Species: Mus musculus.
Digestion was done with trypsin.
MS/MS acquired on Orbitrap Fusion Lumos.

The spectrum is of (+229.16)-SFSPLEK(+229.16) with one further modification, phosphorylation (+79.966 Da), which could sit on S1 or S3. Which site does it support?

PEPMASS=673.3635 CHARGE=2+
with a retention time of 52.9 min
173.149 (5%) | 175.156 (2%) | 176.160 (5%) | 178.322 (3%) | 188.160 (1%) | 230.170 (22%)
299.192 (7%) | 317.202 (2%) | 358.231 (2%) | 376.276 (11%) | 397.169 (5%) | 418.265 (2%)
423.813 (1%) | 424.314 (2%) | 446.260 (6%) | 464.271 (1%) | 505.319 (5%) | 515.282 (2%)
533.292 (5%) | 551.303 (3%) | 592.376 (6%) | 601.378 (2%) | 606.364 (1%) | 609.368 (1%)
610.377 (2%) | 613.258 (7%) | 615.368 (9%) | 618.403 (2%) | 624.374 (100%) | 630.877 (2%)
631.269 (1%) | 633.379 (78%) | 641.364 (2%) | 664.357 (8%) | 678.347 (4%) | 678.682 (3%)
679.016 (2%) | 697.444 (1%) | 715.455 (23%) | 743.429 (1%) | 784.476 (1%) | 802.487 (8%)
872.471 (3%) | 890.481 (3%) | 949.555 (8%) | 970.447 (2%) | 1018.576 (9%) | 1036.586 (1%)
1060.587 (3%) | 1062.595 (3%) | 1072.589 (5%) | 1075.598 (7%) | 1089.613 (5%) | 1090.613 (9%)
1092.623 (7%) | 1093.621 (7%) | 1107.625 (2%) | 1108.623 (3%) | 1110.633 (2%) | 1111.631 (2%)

Modification at S1 explains b1 at 397.169, y5 at 802.487 and y6 at 949.555; modification at S3 does not. The site is S1, and the peptide is written (+229.16)-S(+79.97)FSPLEK(+229.16).

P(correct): 98%
Interpreted peaks: 376.276 (y1), 505.319 (y2), 618.403 (y3), 715.455 (y4), 358.231 (y4^2), 802.487 (y5), 949.555 (y6), 397.169 (b1), 631.269 (b3), 970.447 (b6), 601.378 (y3-17), 697.444 (y4-18), 784.476 (y5-18), 446.260 (b2-98), 533.292 (b3-98), 613.258 (b3-18), 743.429 (b5-98), 872.471 (b6-98), 624.374 (precursor-98^2), 664.357 (precursor-18^2), 230.170 (whole tag)